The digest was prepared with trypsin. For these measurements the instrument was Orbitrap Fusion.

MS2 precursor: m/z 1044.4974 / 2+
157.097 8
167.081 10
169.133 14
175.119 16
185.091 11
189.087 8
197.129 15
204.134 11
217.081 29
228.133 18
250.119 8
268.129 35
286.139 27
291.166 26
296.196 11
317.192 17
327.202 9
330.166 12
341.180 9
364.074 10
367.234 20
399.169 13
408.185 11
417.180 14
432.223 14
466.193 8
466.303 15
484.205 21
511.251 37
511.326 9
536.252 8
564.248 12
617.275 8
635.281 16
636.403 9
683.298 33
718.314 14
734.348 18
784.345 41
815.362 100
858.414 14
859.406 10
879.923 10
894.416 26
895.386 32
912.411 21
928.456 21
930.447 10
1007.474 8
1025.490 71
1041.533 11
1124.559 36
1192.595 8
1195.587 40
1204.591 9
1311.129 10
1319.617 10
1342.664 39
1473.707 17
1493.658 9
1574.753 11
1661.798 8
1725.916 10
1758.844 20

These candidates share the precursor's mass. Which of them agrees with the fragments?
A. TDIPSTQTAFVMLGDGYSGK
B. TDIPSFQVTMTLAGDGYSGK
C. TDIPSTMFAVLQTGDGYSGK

Candidate C, TDIPSTMFAVLQTGDGYSGK.

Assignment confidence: 99%
Matched peaks: 157.097 (internal PS-CO), 167.081 (internal PS-H2O), 185.091 (internal PS), 189.087 (a2+), 204.134 (y2+), 217.081 (b2+), 268.129 (internal PST-H2O), 286.139 (internal PST), 291.166 (y3+), 330.166 (b3+), 417.180 (internal PSTM), 511.251 (y5+), 564.248 (internal PSTMF), 635.281 (internal PSTMFA), 683.298 (y7+), 784.345 (y8+), 879.923 (y17++), 895.386 (y9-NH3+), 912.411 (y9+), 1007.474 (y10-H2O+), 1025.490 (y10+), 1124.559 (y11+), 1195.587 (y12+), 1342.664 (y13+), 1473.707 (y14+), 1574.753 (y15+), 1661.798 (y16+), 1758.844 (y17+)